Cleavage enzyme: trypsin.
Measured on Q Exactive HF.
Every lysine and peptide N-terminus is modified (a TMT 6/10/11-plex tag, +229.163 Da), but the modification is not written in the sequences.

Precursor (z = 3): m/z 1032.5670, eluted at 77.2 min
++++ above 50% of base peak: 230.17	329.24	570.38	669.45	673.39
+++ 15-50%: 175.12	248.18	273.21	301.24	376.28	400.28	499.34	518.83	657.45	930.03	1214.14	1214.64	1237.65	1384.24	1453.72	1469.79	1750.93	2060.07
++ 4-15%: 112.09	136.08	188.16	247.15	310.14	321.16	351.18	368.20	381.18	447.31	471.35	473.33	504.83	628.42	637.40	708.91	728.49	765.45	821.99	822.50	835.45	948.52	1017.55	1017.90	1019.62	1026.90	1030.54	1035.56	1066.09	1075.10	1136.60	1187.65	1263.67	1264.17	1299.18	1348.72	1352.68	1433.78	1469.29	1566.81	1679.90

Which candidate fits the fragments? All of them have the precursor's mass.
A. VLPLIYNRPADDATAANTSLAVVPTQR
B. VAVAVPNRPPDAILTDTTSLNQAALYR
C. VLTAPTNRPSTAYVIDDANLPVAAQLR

Answer: B

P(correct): 0.99
Ion assignments: 112.09: imm. R-NH3, 136.08: imm. Y, 175.12: y1, 230.17: tag ion, 301.24: a1, 310.14: int. PPD, 321.16: y2-NH3, 329.24: b1, 368.20: int. PNR, 381.18: int. PPDA, 400.28: b2, 471.35: a3, 499.34: b3, 518.83: b8++, 570.38: b4, 669.45: b5, 673.39: b11++, 708.91: b12++, 765.45: b13++, 821.99: b14++, 822.50: b14++ 13C, 835.45: y7, 930.03: b16++, 948.52: y8, 1017.55: y9-H2O, 1019.62: b8-NH3, 1026.90: parent-NH3+++, 1030.54: y19++, 1035.56: y9, 1066.09: b19-NH3++, 1136.60: y10, 1214.14: y22++, 1214.64: y22++ 13C, 1237.65: y11, 1263.67: y23++, 1264.17: y23++ 13C, 1299.18: y24++, 1348.72: y25++, 1352.68: y12, 1384.24: y26++, 1453.72: y13, 1566.81: y14, 1679.90: y15, 1750.93: y16, 2060.07: y19